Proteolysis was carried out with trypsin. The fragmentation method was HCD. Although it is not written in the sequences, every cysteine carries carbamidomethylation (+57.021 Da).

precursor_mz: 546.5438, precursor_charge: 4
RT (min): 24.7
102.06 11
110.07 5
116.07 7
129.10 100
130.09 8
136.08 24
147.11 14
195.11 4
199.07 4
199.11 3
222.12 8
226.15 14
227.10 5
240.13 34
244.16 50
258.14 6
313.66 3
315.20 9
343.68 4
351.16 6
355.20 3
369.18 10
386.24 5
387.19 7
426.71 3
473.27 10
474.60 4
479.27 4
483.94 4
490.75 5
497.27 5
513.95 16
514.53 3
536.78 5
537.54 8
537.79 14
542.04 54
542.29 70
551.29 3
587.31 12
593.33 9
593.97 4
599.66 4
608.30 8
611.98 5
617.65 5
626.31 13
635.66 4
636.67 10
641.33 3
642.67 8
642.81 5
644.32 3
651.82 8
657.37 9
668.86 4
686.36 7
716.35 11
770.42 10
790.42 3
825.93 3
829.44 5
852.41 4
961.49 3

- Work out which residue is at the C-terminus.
  Lysine, written K.

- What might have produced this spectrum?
  EKEKEPEKLDKLENSAAPK (99%)

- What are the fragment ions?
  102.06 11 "a1"
110.07 5 "?"
116.07 7 "?"
129.10 100 "y1-18"
130.09 8 "y1-17"
136.08 24 "?"
147.11 14 "y1"
195.11 4 "?"
199.07 4 "?"
199.11 3 "int(EP-28)"
222.12 8 "?"
226.15 14 "y2-18"
227.10 5 "int(EP)"
240.13 34 "b2-18"
244.16 50 "y2"
258.14 6 "b2"
313.66 3 "b5-18^2"
315.20 9 "y3"
343.68 4 "?"
351.16 6 "?"
355.20 3 "int(KEP)"
369.18 10 "b3-18"
386.24 5 "y4"
387.19 7 "b3"
426.71 3 "b7-18^2"
473.27 10 "y5"
474.60 4 "?"
479.27 4 "y9^2"
483.94 4 "?"
490.75 5 "b8-18^2"
497.27 5 "b4-18"
513.95 16 "y14^3"
514.53 3 "?"
536.78 5 "y10^2"
537.54 8 "?"
537.79 14 "?"
542.04 54 "parent-18^4"
542.29 70 "parent-17^4"
551.29 3 "?"
587.31 12 "y6"
593.33 9 "y11^2"
593.97 4 "?"
599.66 4 "y16^3"
608.30 8 "?"
611.98 5 "?"
617.65 5 "?"
626.31 13 "b5-18"
635.66 4 "?"
636.67 10 "?"
641.33 3 "?"
642.67 8 "y17^3"
642.81 5 "?"
644.32 3 "b5"
651.82 8 "?"
657.37 9 "y12^2"
668.86 4 "b11-18^2"
686.36 7 "?"
716.35 11 "y7"
770.42 10 "y14^2"
790.42 3 "?"
825.93 3 "y15-18^2"
829.44 5 "y8"
852.41 4 "b7-18"
961.49 3 "b17-18^2"

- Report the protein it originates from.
  Splicing factor 3B subunit 2 (SF3B2, Q13435), residues 402 to 420.